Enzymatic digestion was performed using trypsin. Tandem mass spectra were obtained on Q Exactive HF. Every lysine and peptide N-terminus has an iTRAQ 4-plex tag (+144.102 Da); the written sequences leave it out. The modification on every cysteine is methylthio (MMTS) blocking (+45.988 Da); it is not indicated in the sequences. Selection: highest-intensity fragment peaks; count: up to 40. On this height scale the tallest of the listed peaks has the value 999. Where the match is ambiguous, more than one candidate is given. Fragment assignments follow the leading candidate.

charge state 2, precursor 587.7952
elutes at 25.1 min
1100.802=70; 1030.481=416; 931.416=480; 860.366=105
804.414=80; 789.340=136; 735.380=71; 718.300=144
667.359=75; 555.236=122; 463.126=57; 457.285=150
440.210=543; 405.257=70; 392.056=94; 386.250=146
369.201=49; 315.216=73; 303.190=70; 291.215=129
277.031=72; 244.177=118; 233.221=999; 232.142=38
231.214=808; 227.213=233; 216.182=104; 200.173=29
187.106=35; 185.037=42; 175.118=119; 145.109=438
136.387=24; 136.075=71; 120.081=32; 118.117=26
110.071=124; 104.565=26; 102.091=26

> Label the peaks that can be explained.
291.215,y1
440.210,y2
555.236,y3
718.300,y4
789.340,y5
860.366,y6
931.416,y7
244.177,b1
315.216,b2
386.250,b3
457.285,b4
735.380,b6
216.182,a1
136.075,immonium Y
145.109,tag ion

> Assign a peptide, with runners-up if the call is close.
VAAAYDCK
Certainty: 99%
Lower-ranked matches: none

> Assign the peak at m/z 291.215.
The identity of the m/z 291.215 peak is y1: the last residue (K), charge 1+.

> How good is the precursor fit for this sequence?
The calculated m/z equals 587.7956; accordingly, the error equals -0.6 ppm.